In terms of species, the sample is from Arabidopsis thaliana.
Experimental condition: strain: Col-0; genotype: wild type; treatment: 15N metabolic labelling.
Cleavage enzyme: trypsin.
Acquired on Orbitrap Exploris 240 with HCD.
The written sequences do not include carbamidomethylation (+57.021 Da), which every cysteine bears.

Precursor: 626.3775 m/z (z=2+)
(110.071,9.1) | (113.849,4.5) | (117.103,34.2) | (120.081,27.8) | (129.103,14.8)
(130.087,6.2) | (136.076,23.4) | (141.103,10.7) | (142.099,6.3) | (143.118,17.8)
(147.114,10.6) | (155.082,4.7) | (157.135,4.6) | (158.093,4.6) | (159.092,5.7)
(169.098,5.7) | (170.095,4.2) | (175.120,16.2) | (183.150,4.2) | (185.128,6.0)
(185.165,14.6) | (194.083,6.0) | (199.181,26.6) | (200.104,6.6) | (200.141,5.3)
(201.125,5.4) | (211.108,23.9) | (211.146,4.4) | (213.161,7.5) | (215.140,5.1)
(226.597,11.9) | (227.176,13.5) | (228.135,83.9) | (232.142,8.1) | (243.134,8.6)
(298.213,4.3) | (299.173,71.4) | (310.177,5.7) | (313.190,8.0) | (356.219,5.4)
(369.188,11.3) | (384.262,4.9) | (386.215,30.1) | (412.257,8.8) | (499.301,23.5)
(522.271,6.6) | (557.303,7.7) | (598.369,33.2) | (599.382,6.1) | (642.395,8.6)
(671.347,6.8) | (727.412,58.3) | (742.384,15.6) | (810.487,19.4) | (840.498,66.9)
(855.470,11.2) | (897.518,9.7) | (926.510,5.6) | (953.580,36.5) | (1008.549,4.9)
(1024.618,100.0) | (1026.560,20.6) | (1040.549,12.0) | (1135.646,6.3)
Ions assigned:
1024.618  y9+
228.135  b2+
299.173  b3+
840.498  y7+
727.412  y6+
953.580  y8+
598.369  y5+
386.215  y3+
211.108  b2-NH3+
499.301  y4+
175.120  y1+
185.165  int VL-CO
369.188  y3-NH3+
412.257  b4+
243.134  int LE
313.190  int QAL
213.161  int VL
200.104  int QA
1135.646  y10-NH3+
185.128  int AL
200.141  a2+
215.140  int LE-CO
384.262  a4+
157.135  int AL-CO
158.093  y1-NH3+
211.146  int LP
298.213  int ALL
183.150  int LP-CO
Proposed peptide: VQALLEVLPNR
Estimated confidence: 99%
Also possible: -
Measured neutral mass: 1250.740 Da
Probably mixed in: LIESPAPGIISR, charge 2, m/z 626.87; its peaks: b2+ 227.176, b3+ 356.219, y6+ 642.395, y8+ 810.487, y9+ 897.518, y10+ 1026.560